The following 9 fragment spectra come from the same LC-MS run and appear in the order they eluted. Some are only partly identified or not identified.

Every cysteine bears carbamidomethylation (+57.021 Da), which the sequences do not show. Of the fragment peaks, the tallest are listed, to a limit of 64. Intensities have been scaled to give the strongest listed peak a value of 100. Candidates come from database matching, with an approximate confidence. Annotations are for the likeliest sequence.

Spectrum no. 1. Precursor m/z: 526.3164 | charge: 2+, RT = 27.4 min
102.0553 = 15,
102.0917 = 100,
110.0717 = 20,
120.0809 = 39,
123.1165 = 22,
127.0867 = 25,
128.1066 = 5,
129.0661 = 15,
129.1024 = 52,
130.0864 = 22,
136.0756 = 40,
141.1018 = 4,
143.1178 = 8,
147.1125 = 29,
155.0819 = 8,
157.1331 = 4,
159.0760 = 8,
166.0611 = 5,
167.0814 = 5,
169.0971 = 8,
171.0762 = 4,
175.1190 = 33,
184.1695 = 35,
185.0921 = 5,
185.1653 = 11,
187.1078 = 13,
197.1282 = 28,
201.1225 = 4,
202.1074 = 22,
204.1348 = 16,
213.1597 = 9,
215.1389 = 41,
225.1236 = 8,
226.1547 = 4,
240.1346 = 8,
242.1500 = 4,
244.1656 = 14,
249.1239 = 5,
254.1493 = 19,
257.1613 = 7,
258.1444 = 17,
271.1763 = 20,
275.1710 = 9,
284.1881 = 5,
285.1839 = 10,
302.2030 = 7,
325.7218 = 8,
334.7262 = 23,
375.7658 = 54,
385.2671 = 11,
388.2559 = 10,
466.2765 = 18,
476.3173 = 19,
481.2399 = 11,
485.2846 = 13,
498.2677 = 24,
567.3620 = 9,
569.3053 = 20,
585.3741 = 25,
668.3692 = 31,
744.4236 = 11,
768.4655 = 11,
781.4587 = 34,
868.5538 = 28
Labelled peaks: y1 = 175.12; y4 = 498.27; y5 = 569.31; y6 = 668.37; y7 = 781.46; b2 = 271.18; y4-NH3 = 481.24; b2-NH3 = 254.15; imm E = 102.06
Interpretation: VK[Carbamyl]IVAPPER
Estimated probability: 85%
Measured neutral mass: 1050.618 Da | Order taken from the database: V1-K2, P6-E8

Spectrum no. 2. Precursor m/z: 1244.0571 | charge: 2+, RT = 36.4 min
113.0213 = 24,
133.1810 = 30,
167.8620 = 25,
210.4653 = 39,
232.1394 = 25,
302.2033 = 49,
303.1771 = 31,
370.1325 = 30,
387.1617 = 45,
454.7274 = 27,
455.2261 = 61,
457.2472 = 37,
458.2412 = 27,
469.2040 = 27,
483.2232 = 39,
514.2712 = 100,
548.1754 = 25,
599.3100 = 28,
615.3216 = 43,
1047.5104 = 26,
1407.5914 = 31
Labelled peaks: y2 = 232.14; y3 = 303.18; y5 = 457.25; y6 = 514.27; y7 = 615.32; b5 = 387.16; b7 = 599.31; b5-NH3 = 370.13; b6-NH3 = 483.22
Interpretation: GSGNAIVVTSENM[Oxidation]NACSYTGPGAGR picked at isotope +1
Estimated probability: 85%
Protein: Homoserine dehydrogenase (PTTT1_LOCUS41550, A0A8J9X791) | Species: Phaeodactylum tricornutum | Measured neutral mass: 2486.100 Da (M+1 peak) | Order taken from the database: G1-A5, I6-V7, V8-Y18, P21-G22, G24-R25

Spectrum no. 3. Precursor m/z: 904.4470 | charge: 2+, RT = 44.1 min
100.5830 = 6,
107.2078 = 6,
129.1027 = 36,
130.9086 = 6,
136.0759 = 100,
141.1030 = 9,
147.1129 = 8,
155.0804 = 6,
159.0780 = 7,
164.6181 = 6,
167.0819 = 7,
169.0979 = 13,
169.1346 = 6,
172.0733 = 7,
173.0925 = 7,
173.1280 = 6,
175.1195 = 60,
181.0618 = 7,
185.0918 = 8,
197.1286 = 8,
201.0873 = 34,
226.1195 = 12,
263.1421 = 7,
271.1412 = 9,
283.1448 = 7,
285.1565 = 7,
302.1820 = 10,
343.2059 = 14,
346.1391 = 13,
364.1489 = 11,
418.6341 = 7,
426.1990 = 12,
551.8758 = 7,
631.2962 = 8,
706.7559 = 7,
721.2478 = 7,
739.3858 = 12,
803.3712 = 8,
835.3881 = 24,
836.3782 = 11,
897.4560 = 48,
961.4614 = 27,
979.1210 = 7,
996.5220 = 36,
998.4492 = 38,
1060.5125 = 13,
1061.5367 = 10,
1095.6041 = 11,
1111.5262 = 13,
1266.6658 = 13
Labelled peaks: y1 = 175.12; y3 = 343.21; y8 = 803.37; y10 = 961.46; y11 = 1060.51; b2 = 201.09; b3 = 364.15; b11 = 1061.54; y8-CH4SO = 739.39; y10-CH4SO = 897.46; y11-CH4SO = 996.52; b3-H2O = 346.14; a2 = 173.09; internal GNV = 271.14; internal LGN = 285.16; imm Y = 136.08
Interpretation: EAYLGNVVSAGM[Oxidation]GQAPAR picked at isotope +1
Estimated probability: 70%
Measured neutral mass: 1806.879 Da (M+1 peak)

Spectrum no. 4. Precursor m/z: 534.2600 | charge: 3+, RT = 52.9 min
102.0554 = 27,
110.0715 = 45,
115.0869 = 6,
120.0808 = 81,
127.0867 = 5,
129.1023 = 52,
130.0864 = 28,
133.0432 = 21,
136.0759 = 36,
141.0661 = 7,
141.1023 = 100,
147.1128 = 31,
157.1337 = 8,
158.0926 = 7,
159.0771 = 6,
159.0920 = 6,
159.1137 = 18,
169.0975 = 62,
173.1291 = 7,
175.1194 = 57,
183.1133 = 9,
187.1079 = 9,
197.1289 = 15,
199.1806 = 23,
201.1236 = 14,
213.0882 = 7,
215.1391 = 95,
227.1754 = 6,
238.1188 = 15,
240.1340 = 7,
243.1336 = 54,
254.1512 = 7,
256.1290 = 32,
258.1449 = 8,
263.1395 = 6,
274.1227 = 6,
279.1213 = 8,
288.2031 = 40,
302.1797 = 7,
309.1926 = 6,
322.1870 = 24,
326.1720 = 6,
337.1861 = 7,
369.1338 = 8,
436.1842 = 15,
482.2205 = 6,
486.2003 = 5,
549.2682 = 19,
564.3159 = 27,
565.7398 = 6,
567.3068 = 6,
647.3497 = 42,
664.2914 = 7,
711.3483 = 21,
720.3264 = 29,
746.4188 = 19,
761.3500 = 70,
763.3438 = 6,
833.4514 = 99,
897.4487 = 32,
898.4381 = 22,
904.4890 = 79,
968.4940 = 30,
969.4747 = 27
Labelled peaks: y1 = 147.11; y3 = 436.18; y4 = 549.27; y5 = 664.29; y6 = 761.35; b2 = 243.13; y1-H2O = 129.10; y1-NH3 = 130.09; y2-H2O = 258.14; a2 = 215.14; internal PDL = 326.17; internal CAH = 369.13; internal LCAH = 482.22; internal PDLC = 486.20; imm E = 102.06; imm H = 110.07; imm C(cam) = 133.04
Interpretation: LELLCAHPDLCEK picked at isotope +3
Estimated probability: 90%
Protein: 2-oxo-4-hydroxy-4-carboxy-5-ureidoimidazoline decarboxylase (PTTT1_LOCUS35469, A0A8J9T0Z6) | Species: Phaeodactylum tricornutum | Measured neutral mass: 1599.758 Da (M+3 peak) | Order taken from the database: L1-E2, L3-H7, C11-E12

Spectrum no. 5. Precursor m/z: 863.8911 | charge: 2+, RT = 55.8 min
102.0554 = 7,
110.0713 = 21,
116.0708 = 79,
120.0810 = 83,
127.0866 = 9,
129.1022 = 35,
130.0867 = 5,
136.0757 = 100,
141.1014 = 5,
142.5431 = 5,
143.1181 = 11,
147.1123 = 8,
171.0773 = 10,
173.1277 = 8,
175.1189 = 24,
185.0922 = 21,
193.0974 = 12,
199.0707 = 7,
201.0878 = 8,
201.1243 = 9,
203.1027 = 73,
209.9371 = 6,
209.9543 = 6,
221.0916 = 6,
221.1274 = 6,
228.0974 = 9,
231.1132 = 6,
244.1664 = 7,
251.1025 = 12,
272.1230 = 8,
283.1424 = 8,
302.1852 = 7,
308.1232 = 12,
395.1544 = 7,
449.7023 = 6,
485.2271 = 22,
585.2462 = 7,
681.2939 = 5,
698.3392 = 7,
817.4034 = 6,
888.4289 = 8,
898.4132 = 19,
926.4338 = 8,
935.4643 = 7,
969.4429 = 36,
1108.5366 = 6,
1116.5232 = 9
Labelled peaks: y1 = 116.07; y2 = 203.10; b4 = 585.25; b5 = 698.34; b7 = 898.41; b7²⁺ = 449.70; b8 = 969.44; b8²⁺ = 485.23; b9 = 1116.52; y2-H2O = 185.09; b5-NH3 = 681.29; internal GY-CO = 193.10; internal AE = 201.09; internal GY = 221.09; internal YS = 251.10; internal AEA = 272.12; internal SGY = 308.12; internal SGYS = 395.15; imm E = 102.06; imm H = 110.07; imm F = 120.08; imm Y = 136.08
Interpretation: K[Carbamyl]M[Oxidation]HEIAEAFTSGYSP
Estimated probability: 75%
Lower-ranked matches: [Carbamyl]-KM[Oxidation]HEIAEAFTSGYSP (confidence 10%)
The fragments leave the site open.
Measured neutral mass: 1725.768 Da

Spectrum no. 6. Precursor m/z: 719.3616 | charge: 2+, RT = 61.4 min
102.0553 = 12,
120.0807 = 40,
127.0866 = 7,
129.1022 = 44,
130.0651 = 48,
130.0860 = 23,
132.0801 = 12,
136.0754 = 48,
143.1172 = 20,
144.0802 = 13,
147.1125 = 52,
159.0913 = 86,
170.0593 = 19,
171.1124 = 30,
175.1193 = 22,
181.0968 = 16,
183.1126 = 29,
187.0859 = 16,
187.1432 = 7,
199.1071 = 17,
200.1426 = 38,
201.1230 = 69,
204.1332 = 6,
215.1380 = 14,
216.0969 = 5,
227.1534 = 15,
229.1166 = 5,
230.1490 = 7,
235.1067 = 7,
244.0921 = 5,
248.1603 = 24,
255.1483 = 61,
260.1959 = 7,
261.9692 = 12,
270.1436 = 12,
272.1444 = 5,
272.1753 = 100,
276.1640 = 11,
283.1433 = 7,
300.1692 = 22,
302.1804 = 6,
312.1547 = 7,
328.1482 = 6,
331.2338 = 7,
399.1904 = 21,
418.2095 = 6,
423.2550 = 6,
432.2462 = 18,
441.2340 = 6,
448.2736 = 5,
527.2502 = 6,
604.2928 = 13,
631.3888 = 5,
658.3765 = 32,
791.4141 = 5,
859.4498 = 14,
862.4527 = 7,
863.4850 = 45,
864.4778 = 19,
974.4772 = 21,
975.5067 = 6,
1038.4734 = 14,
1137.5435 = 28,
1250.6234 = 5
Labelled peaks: y1 = 147.11; y2 = 260.20; y3 = 331.23; y6 = 658.38; y8 = 859.45; y9 = 974.48; y10 = 1137.54; y11 = 1250.62; b2 = 300.17; y1-H2O = 129.10; y1-NH3 = 130.09; a2 = 272.18; internal PTE = 328.15; imm E = 102.06; imm Y = 136.08; imm W = 159.09
Interpretation: WLYDNSPTEALK picked at isotope +1
Estimated probability: 99%
Protein: Peptidase M16C associated domain-containing protein (PHATRDRAFT_232, B7FSD7) | Species: Phaeodactylum tricornutum | Measured neutral mass: 1436.709 Da (M+1 peak) | Order taken from the database: N5-S6, P7-E9

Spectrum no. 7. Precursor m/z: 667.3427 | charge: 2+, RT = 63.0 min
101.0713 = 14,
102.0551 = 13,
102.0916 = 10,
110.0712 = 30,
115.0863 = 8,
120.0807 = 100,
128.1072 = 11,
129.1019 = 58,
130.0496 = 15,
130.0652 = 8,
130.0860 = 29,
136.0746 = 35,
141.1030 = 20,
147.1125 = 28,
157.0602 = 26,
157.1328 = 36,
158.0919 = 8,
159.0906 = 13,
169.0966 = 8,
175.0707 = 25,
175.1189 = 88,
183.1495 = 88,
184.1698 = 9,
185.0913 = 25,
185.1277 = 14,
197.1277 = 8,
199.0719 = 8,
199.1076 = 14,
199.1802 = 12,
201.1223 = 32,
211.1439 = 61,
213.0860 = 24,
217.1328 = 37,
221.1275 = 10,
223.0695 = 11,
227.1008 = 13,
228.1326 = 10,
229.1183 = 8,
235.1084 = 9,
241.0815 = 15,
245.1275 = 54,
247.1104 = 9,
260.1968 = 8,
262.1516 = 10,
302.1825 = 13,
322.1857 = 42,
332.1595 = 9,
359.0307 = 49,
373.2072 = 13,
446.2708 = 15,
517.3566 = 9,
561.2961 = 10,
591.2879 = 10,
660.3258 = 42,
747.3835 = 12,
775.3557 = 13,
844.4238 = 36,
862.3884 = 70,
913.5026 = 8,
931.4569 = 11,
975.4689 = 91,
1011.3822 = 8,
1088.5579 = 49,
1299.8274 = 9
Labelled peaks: y1 = 175.12; y5 = 660.33; y6 = 775.36; y7 = 862.39; y8 = 975.47; y9 = 1088.56; b2 = 245.13; y1-NH3 = 158.09; a2 = 217.13; imm E = 102.06; imm F = 120.08
Interpretation: FPIISDENLER picked at isotope +1
Estimated probability: 99%
Protein: Aspartyl/asparaginy/proline hydroxylase domain-containing protein (PHATR_44132, B5Y5G0) | Species: Phaeodactylum tricornutum | Measured neutral mass: 1332.671 Da (M+1 peak) | Order taken from the database: F1-P2, E7-E10

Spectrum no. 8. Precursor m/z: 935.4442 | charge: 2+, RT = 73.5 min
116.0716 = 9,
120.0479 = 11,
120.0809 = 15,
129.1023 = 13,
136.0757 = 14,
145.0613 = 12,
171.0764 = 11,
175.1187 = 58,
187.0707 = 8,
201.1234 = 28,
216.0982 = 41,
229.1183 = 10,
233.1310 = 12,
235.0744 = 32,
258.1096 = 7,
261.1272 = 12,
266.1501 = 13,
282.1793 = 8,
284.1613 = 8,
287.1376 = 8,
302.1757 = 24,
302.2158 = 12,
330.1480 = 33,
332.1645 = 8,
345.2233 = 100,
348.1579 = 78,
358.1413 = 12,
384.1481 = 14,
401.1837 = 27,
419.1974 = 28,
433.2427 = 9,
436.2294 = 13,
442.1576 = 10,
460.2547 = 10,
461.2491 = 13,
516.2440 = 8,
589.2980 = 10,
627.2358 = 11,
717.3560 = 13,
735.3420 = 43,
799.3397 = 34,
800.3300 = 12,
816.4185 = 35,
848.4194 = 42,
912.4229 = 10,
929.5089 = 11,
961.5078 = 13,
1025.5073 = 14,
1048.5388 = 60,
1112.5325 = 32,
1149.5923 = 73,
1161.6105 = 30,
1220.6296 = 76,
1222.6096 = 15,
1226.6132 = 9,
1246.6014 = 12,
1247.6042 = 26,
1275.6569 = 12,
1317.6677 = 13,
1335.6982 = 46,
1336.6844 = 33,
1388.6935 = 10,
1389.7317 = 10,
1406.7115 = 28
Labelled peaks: y1 = 175.12; y6 = 799.34; y7 = 912.42; y8 = 1025.51; y9 = 1112.53; b2 = 145.06; b3 = 216.10; b4 = 287.14; y6-CH4SO = 735.34; y7-CH4SO = 848.42; y8-CH4SO = 961.51; y9-CH4SO = 1048.54; b5-H2O = 384.15; b7-NH3 = 627.24; imm F = 120.08
Interpretation: SGAADQNLSLLSNEFM[Oxidation]R picked at isotope +1
Estimated probability: 98%
Protein: Uncharacterized protein (PHATRDRAFT_44643, B7FUS7) | Species: Phaeodactylum tricornutum | Measured neutral mass: 1868.874 Da (M+1 peak) | Order taken from the database: S1-G2, D5-L8, S12-M16

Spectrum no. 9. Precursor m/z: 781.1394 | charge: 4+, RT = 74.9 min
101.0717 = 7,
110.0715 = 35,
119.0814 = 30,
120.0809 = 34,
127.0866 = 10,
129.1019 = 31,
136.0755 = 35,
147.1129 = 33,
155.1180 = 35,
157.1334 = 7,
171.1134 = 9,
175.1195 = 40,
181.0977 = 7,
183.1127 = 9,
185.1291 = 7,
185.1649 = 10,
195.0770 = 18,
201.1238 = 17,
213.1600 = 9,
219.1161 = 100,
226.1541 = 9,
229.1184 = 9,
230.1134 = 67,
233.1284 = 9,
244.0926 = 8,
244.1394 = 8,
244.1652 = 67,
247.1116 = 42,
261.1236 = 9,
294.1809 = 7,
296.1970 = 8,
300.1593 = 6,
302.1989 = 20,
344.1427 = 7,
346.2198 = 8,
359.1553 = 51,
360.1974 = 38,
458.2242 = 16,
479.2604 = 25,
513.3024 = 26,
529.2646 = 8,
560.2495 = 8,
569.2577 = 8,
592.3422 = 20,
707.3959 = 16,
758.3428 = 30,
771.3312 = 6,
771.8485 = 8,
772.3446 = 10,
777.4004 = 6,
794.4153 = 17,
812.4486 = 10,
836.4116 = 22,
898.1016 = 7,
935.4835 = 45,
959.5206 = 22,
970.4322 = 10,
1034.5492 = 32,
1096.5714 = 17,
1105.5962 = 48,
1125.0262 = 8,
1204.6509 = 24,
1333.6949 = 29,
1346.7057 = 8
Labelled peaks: y1 = 147.11; y2 = 244.17; y5 = 513.30; y8 = 812.45; y9 = 959.52; y10 = 1096.57; b2 = 247.11; b3 = 360.20; y1-H2O = 129.10; y2-H2O = 226.15; b2-CH4SO = 183.11; b3-CH4SO = 296.20; a2 = 219.12; imm Q = 101.07; imm H = 110.07; imm F = 120.08
Interpretation: M[Oxidation]VIAGAGAIDHDQLCGLASQHFGELPTAPK picked at isotope +1
Estimated probability: 85%
Protein: Mitochondrial processing peptidase (PTTT1_LOCUS9758, A0A8J9S0U3) | Species: Phaeodactylum tricornutum | Measured neutral mass: 3120.528 Da (M+1 peak) | Order taken from the database: M1-V2, A4-Q20, G23-L25, P26-A28

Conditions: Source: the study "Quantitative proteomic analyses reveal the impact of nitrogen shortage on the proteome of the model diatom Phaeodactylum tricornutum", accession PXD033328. Sample origin: Phaeodactylum tricornutum. 20 µg protein stacked in NuPAGE gel, in-gel trypsin digestion, tip-based strong cation exchange into 4 fractions, C18 desalting; nanoLC (Reprosil C18, 140 min gradient) on Q Exactive HF, data-dependent MS/MS. Recorded for this sample: strain: Pt1 CCMP2561; material: cells; time: 7 days. For digestion, trypsin was used. The fragmentation method was HCD, and the measurements were made on Q Exactive HF.